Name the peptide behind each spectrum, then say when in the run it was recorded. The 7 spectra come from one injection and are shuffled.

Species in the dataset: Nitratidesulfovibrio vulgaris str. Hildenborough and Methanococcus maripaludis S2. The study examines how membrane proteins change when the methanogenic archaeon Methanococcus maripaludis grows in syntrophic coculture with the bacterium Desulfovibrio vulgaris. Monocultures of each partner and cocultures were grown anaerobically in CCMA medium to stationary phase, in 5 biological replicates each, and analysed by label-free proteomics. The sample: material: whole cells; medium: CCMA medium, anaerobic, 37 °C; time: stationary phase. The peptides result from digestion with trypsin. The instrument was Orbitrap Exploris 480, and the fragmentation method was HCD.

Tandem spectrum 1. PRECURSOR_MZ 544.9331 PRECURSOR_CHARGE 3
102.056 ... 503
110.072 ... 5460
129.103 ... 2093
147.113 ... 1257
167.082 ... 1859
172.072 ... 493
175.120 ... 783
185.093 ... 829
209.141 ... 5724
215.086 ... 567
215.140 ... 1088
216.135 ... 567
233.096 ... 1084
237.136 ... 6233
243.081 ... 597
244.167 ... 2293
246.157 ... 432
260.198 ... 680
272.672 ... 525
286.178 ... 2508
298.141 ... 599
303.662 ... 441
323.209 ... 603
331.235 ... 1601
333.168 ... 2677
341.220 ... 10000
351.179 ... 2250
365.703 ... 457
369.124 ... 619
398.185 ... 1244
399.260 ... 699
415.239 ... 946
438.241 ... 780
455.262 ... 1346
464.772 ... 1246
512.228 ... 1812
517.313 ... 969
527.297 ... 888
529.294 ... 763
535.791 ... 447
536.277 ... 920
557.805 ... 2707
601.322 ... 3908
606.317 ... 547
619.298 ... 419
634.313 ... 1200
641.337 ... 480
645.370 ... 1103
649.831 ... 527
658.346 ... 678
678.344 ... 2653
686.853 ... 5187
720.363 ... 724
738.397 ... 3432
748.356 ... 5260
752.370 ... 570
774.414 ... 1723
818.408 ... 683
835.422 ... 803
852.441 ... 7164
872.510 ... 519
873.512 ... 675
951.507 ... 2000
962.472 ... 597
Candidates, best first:
1. EMGNSGEVVADNVRR - near certain, 99%
Fragment annotation:
102.056 ... 503 = a1
110.072 ... 5460 = ?
129.103 ... 2093 = ?
147.113 ... 1257 = ?
167.082 ... 1859 = ?
172.072 ... 493 = ?
175.120 ... 783 = y1
185.093 ... 829 = ?
209.141 ... 5724 = ?
215.086 ... 567 = ?
215.140 ... 1088 = ?
216.135 ... 567 = ?
233.096 ... 1084 = a2
237.136 ... 6233 = ?
243.081 ... 597 = b2-18
244.167 ... 2293 = ?
246.157 ... 432 = ?
260.198 ... 680 = ?
272.672 ... 525 = y4^2+
286.178 ... 2508 = ?
298.141 ... 599 = ?
303.662 ... 441 = ?
323.209 ... 603 = ?
331.235 ... 1601 = ?
333.168 ... 2677 = ?
341.220 ... 10000 = ?
351.179 ... 2250 = ?
365.703 ... 457 = y6^2+
369.124 ... 619 = ?
398.185 ... 1244 = ?
399.260 ... 699 = ?
415.239 ... 946 = y7^2+
438.241 ... 780 = ?
455.262 ... 1346 = ?
464.772 ... 1246 = y8^2+
512.228 ... 1812 = ?
517.313 ... 969 = ?
527.297 ... 888 = ?
529.294 ... 763 = y9^2+
535.791 ... 447 = ?
536.277 ... 920 = ?
557.805 ... 2707 = y10^2+
601.322 ... 3908 = y11^2+
606.317 ... 547 = ?
619.298 ... 419 = ?
634.313 ... 1200 = ?
641.337 ... 480 = ?
645.370 ... 1103 = ?
649.831 ... 527 = y12-17^2+
658.346 ... 678 = y12^2+
678.344 ... 2653 = y13-17^2+
686.853 ... 5187 = y13^2+
720.363 ... 724 = ?
738.397 ... 3432 = ?
748.356 ... 5260 = ?
752.370 ... 570 = y14^2+
774.414 ... 1723 = ?
818.408 ... 683 = ?
835.422 ... 803 = ?
852.441 ... 7164 = ?
872.510 ... 519 = ?
873.512 ... 675 = ?
951.507 ... 2000 = ?
962.472 ... 597 = ?
Further peaks fit a co-eluting peptide: HVNPWNPPK, 2+, precursor 544.79. Ions: y1 147.113, b2 237.136, y2 244.167, y3 341.220, b3 351.179, y4 455.262, b5 634.313, y6 738.397, b6 748.356, y7 852.441, y8 951.507
tR = 14.0 min

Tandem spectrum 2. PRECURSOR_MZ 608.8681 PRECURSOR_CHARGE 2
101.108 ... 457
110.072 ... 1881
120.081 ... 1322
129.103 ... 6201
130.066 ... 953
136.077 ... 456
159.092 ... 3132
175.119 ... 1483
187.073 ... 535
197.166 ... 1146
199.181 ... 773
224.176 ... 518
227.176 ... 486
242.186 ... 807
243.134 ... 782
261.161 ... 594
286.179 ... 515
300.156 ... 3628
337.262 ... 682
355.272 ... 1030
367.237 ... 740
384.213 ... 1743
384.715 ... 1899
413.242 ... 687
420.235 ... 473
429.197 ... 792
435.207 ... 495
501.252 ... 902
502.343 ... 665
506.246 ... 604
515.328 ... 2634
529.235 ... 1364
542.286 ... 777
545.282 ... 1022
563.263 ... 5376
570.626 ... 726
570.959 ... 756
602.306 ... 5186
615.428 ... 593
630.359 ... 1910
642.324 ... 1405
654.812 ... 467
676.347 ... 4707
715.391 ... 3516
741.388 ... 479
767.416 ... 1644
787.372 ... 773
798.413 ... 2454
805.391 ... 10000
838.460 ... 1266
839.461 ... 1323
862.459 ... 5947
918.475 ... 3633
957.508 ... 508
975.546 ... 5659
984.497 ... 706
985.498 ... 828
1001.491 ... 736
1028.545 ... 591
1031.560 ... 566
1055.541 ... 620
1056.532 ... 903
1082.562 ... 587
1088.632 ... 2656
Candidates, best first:
1. KLIFIGPSWR - near certain, 99%
Fragment annotation:
101.108 ... 457 = a1
110.072 ... 1881 = ?
120.081 ... 1322 = F immonium
129.103 ... 6201 = ?
130.066 ... 953 = ?
136.077 ... 456 = ?
159.092 ... 3132 = W immonium
175.119 ... 1483 = y1
187.073 ... 535 = ?
197.166 ... 1146 = ?
199.181 ... 773 = ?
224.176 ... 518 = b2-18
227.176 ... 486 = ?
242.186 ... 807 = b2
243.134 ... 782 = ?
261.161 ... 594 = ?
286.179 ... 515 = ?
300.156 ... 3628 = ?
337.262 ... 682 = b3-18
355.272 ... 1030 = b3
367.237 ... 740 = ?
384.213 ... 1743 = ?
384.715 ... 1899 = ?
413.242 ... 687 = ?
420.235 ... 473 = ?
429.197 ... 792 = ?
435.207 ... 495 = ?
501.252 ... 902 = ?
502.343 ... 665 = b4
506.246 ... 604 = ?
515.328 ... 2634 = ?
529.235 ... 1364 = ?
542.286 ... 777 = ?
545.282 ... 1022 = y4
563.263 ... 5376 = ?
570.626 ... 726 = ?
570.959 ... 756 = ?
602.306 ... 5186 = y5
615.428 ... 593 = b5
630.359 ... 1910 = ?
642.324 ... 1405 = ?
654.812 ... 467 = ?
676.347 ... 4707 = ?
715.391 ... 3516 = y6
741.388 ... 479 = ?
767.416 ... 1644 = ?
787.372 ... 773 = ?
798.413 ... 2454 = ?
805.391 ... 10000 = ?
838.460 ... 1266 = ?
839.461 ... 1323 = ?
862.459 ... 5947 = y7
918.475 ... 3633 = ?
957.508 ... 508 = ?
975.546 ... 5659 = y8
984.497 ... 706 = ?
985.498 ... 828 = ?
1001.491 ... 736 = ?
1028.545 ... 591 = ?
1031.560 ... 566 = ?
1055.541 ... 620 = ?
1056.532 ... 903 = ?
1082.562 ... 587 = ?
1088.632 ... 2656 = y9
Further peaks fit a co-eluting peptide: AARDDIVGWAHDVRGAI, 3+, precursor 607.98. Ions: b5 529.235, y6 630.359, b6 642.324, b7 741.388, y7 767.416, b8 798.413, y8 838.460, b9 984.497
tR = 30.4 min

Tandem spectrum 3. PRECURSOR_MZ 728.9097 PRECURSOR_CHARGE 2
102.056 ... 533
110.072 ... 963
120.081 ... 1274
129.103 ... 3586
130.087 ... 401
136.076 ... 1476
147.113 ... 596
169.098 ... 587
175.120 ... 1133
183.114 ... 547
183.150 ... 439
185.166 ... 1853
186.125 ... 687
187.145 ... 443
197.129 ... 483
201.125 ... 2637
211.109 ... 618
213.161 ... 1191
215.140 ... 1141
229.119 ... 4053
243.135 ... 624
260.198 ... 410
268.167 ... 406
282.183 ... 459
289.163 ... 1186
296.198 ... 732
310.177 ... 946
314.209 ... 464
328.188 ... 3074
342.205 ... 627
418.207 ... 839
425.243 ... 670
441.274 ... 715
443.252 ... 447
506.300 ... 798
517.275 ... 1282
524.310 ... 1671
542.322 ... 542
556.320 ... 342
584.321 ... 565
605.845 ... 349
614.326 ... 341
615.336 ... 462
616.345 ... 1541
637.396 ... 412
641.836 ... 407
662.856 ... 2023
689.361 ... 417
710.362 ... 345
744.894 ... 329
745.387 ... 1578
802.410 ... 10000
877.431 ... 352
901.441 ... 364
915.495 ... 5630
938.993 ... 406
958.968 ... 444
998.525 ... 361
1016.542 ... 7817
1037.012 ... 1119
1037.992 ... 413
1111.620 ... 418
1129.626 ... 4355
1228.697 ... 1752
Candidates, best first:
1. EVVLTLGEVVENR - near certain, 99%
Fragment annotation:
102.056 ... 533 = a1
110.072 ... 963 = ?
120.081 ... 1274 = ?
129.103 ... 3586 = ?
130.087 ... 401 = ?
136.076 ... 1476 = ?
147.113 ... 596 = ?
169.098 ... 587 = ?
175.120 ... 1133 = y1
183.114 ... 547 = ?
183.150 ... 439 = ?
185.166 ... 1853 = internal VL-28
186.125 ... 687 = ?
187.145 ... 443 = internal LT-28
197.129 ... 483 = internal LT-18
201.125 ... 2637 = a2
211.109 ... 618 = b2-18
213.161 ... 1191 = internal VL
215.140 ... 1141 = internal LT
229.119 ... 4053 = b2
243.135 ... 624 = ?
260.198 ... 410 = ?
268.167 ... 406 = ?
282.183 ... 459 = ?
289.163 ... 1186 = y2
296.198 ... 732 = internal VLT-18
310.177 ... 946 = b3-18
314.209 ... 464 = internal VLT
328.188 ... 3074 = b3
342.205 ... 627 = ?
418.207 ... 839 = y3
425.243 ... 670 = ?
441.274 ... 715 = b4
443.252 ... 447 = ?
506.300 ... 798 = ?
517.275 ... 1282 = y4
524.310 ... 1671 = b5-18
542.322 ... 542 = b5
556.320 ... 342 = ?
584.321 ... 565 = ?
605.845 ... 349 = y11-18^2+
614.326 ... 341 = ?
615.336 ... 462 = ?
616.345 ... 1541 = y5
637.396 ... 412 = b6-18
641.836 ... 407 = ?
662.856 ... 2023 = ?
689.361 ... 417 = ?
710.362 ... 345 = ?
744.894 ... 329 = ?
745.387 ... 1578 = y6
802.410 ... 10000 = y7
877.431 ... 352 = ?
901.441 ... 364 = ?
915.495 ... 5630 = y8
938.993 ... 406 = ?
958.968 ... 444 = ?
998.525 ... 361 = y9-18
1016.542 ... 7817 = y9
1037.012 ... 1119 = ?
1037.992 ... 413 = ?
1111.620 ... 418 = y10-18
1129.626 ... 4355 = y10
1228.697 ... 1752 = y11
tR = 33.4 min

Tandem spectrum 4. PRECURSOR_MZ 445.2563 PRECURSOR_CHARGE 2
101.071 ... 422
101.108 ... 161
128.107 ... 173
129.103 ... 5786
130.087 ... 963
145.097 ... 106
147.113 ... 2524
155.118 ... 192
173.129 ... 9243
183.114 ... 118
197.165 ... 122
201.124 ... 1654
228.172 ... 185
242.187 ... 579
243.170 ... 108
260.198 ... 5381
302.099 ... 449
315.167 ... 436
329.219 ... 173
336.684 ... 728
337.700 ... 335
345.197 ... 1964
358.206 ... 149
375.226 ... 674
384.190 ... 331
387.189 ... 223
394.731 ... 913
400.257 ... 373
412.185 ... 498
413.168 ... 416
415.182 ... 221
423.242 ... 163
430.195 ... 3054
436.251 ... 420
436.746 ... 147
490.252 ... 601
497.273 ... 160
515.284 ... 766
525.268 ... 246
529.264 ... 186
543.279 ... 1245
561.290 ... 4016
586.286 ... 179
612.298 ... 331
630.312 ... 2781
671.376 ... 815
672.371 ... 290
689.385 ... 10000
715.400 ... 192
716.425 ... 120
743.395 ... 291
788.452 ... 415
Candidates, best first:
1. TVKADDLK - near certain, 99%
Fragment annotation:
101.071 ... 422 = ?
101.108 ... 161 = K immonium
128.107 ... 173 = ?
129.103 ... 5786 = y1-18
130.087 ... 963 = y1-17
145.097 ... 106 = ?
147.113 ... 2524 = y1
155.118 ... 192 = ?
173.129 ... 9243 = a2
183.114 ... 118 = b2-18
197.165 ... 122 = ?
201.124 ... 1654 = b2
228.172 ... 185 = internal VK
242.187 ... 579 = y2-18
243.170 ... 108 = y2-17
260.198 ... 5381 = y2
302.099 ... 449 = internal ADD
315.167 ... 436 = internal KAD
329.219 ... 173 = b3
336.684 ... 728 = y6-17^2+
337.700 ... 335 = ?
345.197 ... 1964 = y6^2+
358.206 ... 149 = ?
375.226 ... 674 = y3
384.190 ... 331 = ?
387.189 ... 223 = ?
394.731 ... 913 = y7^2+
400.257 ... 373 = b4
412.185 ... 498 = ?
413.168 ... 416 = ?
415.182 ... 221 = internal ADDL
423.242 ... 163 = ?
430.195 ... 3054 = internal KADD
436.251 ... 420 = precursor-18^2+
436.746 ... 147 = precursor-17^2+
490.252 ... 601 = y4
497.273 ... 160 = b5-18
515.284 ... 766 = b5
525.268 ... 246 = ?
529.264 ... 186 = ?
543.279 ... 1245 = y5-18
561.290 ... 4016 = y5
586.286 ... 179 = ?
612.298 ... 331 = b6-18
630.312 ... 2781 = b6
671.376 ... 815 = y6-18
672.371 ... 290 = ?
689.385 ... 10000 = y6
715.400 ... 192 = a7
716.425 ... 120 = ?
743.395 ... 291 = b7
788.452 ... 415 = y7
tR = 7.7 min

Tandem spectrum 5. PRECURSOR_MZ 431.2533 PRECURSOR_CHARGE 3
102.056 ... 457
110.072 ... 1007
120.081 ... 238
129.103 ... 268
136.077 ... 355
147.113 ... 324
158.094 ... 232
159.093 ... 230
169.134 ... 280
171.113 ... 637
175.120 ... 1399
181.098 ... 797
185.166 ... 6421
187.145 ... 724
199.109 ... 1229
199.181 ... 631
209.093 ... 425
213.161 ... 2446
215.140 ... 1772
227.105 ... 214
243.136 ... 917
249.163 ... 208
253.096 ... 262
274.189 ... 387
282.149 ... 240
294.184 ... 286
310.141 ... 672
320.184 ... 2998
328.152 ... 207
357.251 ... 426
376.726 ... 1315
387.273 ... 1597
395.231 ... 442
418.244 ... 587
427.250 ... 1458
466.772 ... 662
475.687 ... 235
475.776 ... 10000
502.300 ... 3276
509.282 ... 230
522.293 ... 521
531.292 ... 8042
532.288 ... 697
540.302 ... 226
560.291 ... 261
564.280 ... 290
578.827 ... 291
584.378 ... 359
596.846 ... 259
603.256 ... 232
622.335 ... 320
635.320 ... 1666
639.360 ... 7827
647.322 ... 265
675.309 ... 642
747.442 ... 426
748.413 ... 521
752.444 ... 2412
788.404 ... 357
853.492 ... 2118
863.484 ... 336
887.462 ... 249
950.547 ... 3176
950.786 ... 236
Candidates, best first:
1. VLEPTIHDLVR - near certain, 99%
Fragment annotation:
102.056 ... 457 = E immonium
110.072 ... 1007 = H immonium
120.081 ... 238 = ?
129.103 ... 268 = ?
136.077 ... 355 = ?
147.113 ... 324 = ?
158.094 ... 232 = y1-17
159.093 ... 230 = ?
169.134 ... 280 = ?
171.113 ... 637 = internal PT-28
175.120 ... 1399 = y1
181.098 ... 797 = internal PT-18
185.166 ... 6421 = a2
187.145 ... 724 = internal TI-28
199.109 ... 1229 = internal PT
199.181 ... 631 = ?
209.093 ... 425 = internal EP-18
213.161 ... 2446 = b2
215.140 ... 1772 = internal TI
227.105 ... 214 = internal EP
243.136 ... 917 = internal LE
249.163 ... 208 = ?
253.096 ... 262 = internal HD
274.189 ... 387 = y2
282.149 ... 240 = ?
294.184 ... 286 = ?
310.141 ... 672 = internal EPT-18
320.184 ... 2998 = y5^2+
328.152 ... 207 = internal EPT
357.251 ... 426 = ?
376.726 ... 1315 = y6^2+
387.273 ... 1597 = y3
395.231 ... 442 = ?
418.244 ... 587 = y7-18^2+
427.250 ... 1458 = y7^2+
466.772 ... 662 = y8-18^2+
475.687 ... 235 = ?
475.776 ... 10000 = y8^2+
502.300 ... 3276 = y4
509.282 ... 230 = ?
522.293 ... 521 = b5-18
531.292 ... 8042 = y9-18^2+
532.288 ... 697 = ?
540.302 ... 226 = b5
560.291 ... 261 = ?
564.280 ... 290 = internal PTIHD
578.827 ... 291 = ?
584.378 ... 359 = ?
596.846 ... 259 = y10^2+
603.256 ... 232 = ?
622.335 ... 320 = y5-17
635.320 ... 1666 = ?
639.360 ... 7827 = y5
647.322 ... 265 = ?
675.309 ... 642 = ?
747.442 ... 426 = ?
748.413 ... 521 = ?
752.444 ... 2412 = y6
788.404 ... 357 = ?
853.492 ... 2118 = y7
863.484 ... 336 = ?
887.462 ... 249 = b8-18
950.547 ... 3176 = y8
950.786 ... 236 = ?
tR = 25.8 min

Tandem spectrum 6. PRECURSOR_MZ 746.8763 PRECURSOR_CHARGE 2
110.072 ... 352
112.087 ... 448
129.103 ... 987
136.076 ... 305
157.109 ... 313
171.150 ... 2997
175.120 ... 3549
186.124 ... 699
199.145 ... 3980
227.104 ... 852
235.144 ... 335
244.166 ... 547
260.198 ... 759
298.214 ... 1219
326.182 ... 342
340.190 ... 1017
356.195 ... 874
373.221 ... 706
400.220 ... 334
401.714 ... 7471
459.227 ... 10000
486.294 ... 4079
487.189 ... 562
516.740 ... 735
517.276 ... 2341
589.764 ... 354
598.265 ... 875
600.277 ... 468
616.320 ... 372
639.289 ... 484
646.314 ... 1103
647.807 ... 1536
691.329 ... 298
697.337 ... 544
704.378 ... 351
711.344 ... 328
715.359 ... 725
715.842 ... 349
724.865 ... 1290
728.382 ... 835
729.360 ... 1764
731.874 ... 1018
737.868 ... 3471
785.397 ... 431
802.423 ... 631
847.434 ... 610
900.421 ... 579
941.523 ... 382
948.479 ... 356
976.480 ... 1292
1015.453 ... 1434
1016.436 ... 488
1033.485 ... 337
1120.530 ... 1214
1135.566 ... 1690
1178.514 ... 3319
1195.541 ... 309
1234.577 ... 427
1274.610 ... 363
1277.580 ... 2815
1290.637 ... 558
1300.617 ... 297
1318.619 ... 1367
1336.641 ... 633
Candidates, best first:
1. VVVYDDREGSPTR - near certain, 99%
Fragment annotation:
110.072 ... 352 = ?
112.087 ... 448 = R-17 immonium
129.103 ... 987 = ?
136.076 ... 305 = Y immonium
157.109 ... 313 = y1-18
171.150 ... 2997 = a2
175.120 ... 3549 = y1
186.124 ... 699 = ?
199.145 ... 3980 = b2
227.104 ... 852 = ?
235.144 ... 335 = ?
244.166 ... 547 = ?
260.198 ... 759 = ?
298.214 ... 1219 = b3
326.182 ... 342 = ?
340.190 ... 1017 = ?
356.195 ... 874 = y3-17
373.221 ... 706 = y3
400.220 ... 334 = ?
401.714 ... 7471 = y7^2+
459.227 ... 10000 = y8^2+
486.294 ... 4079 = ?
487.189 ... 562 = ?
516.740 ... 735 = y9^2+
517.276 ... 2341 = y5
589.764 ... 354 = y10-17^2+
598.265 ... 875 = y10^2+
600.277 ... 468 = ?
616.320 ... 372 = ?
639.289 ... 484 = y11-17^2+
646.314 ... 1103 = y6
647.807 ... 1536 = y11^2+
691.329 ... 298 = b6
697.337 ... 544 = y12^2+
704.378 ... 351 = ?
711.344 ... 328 = ?
715.359 ... 725 = ?
715.842 ... 349 = ?
724.865 ... 1290 = ?
728.382 ... 835 = ?
729.360 ... 1764 = ?
731.874 ... 1018 = ?
737.868 ... 3471 = precursor-18^2+
785.397 ... 431 = y7-17
802.423 ... 631 = y7
847.434 ... 610 = b7
900.421 ... 579 = y8-17
941.523 ... 382 = ?
948.479 ... 356 = a8
976.480 ... 1292 = b8
1015.453 ... 1434 = y9-17
1016.436 ... 488 = ?
1033.485 ... 337 = b9
1120.530 ... 1214 = b10
1135.566 ... 1690 = ?
1178.514 ... 3319 = y10-17
1195.541 ... 309 = y10
1234.577 ... 427 = ?
1274.610 ... 363 = ?
1277.580 ... 2815 = y11-17
1290.637 ... 558 = a12
1300.617 ... 297 = b12-18
1318.619 ... 1367 = b12
1336.641 ... 633 = ?
tR = 12.1 min

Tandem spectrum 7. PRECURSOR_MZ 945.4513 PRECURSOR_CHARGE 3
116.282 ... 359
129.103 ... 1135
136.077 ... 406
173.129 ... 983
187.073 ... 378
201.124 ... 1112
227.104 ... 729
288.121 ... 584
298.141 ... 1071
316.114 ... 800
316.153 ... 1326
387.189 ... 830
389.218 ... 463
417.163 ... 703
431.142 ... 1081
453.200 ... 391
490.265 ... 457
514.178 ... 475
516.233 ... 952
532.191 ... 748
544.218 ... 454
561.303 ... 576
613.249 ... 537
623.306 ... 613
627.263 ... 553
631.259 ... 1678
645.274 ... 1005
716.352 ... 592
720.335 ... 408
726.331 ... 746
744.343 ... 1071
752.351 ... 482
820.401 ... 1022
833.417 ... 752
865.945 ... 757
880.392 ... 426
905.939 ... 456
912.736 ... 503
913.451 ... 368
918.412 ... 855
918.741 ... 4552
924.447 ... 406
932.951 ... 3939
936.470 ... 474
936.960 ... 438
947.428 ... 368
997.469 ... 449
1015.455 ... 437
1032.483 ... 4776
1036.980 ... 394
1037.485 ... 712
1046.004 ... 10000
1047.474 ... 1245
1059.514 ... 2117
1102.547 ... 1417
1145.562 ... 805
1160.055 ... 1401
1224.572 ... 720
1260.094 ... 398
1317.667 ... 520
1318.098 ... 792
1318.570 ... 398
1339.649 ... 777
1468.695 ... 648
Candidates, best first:
1. VTDAEDLPEPEAVEGHIPDMQATNQK - near certain, 99%
Fragment annotation:
116.282 ... 359 = ?
129.103 ... 1135 = y1-18
136.077 ... 406 = ?
173.129 ... 983 = a2
187.073 ... 378 = internal DA
201.124 ... 1112 = b2
227.104 ... 729 = internal PE
288.121 ... 584 = internal TDA
298.141 ... 1071 = b3-18
316.114 ... 800 = internal DAE
316.153 ... 1326 = b3
387.189 ... 830 = b4
389.218 ... 463 = y3
417.163 ... 703 = internal TDAE
431.142 ... 1081 = internal DAED
453.200 ... 391 = internal PEPE
490.265 ... 457 = y4
514.178 ... 475 = ?
516.233 ... 952 = b5
532.191 ... 748 = ?
544.218 ... 454 = ?
561.303 ... 576 = y5
613.249 ... 537 = b6-18
623.306 ... 613 = internal PEPEAV
627.263 ... 553 = ?
631.259 ... 1678 = b6
645.274 ... 1005 = ?
716.352 ... 592 = a7
720.335 ... 408 = ?
726.331 ... 746 = b7-18
744.343 ... 1071 = b7
752.351 ... 482 = ?
820.401 ... 1022 = y7
833.417 ... 752 = ?
865.945 ... 757 = ?
880.392 ... 426 = ?
905.939 ... 456 = ?
912.736 ... 503 = ?
913.451 ... 368 = ?
918.412 ... 855 = y8-17
918.741 ... 4552 = ?
924.447 ... 406 = y17-17^2+
932.951 ... 3939 = y17^2+
936.470 ... 474 = ?
936.960 ... 438 = ?
947.428 ... 368 = ?
997.469 ... 449 = y18^2+
1015.455 ... 437 = y9-17
1032.483 ... 4776 = y9
1036.980 ... 394 = ?
1037.485 ... 712 = y19-17^2+
1046.004 ... 10000 = y19^2+
1047.474 ... 1245 = ?
1059.514 ... 2117 = ?
1102.547 ... 1417 = y20^2+
1145.562 ... 805 = y10
1160.055 ... 1401 = y21^2+
1224.572 ... 720 = y22^2+
1260.094 ... 398 = y23^2+
1317.667 ... 520 = ?
1318.098 ... 792 = ?
1318.570 ... 398 = ?
1339.649 ... 777 = y12
1468.695 ... 648 = y13
tR = 28.6 min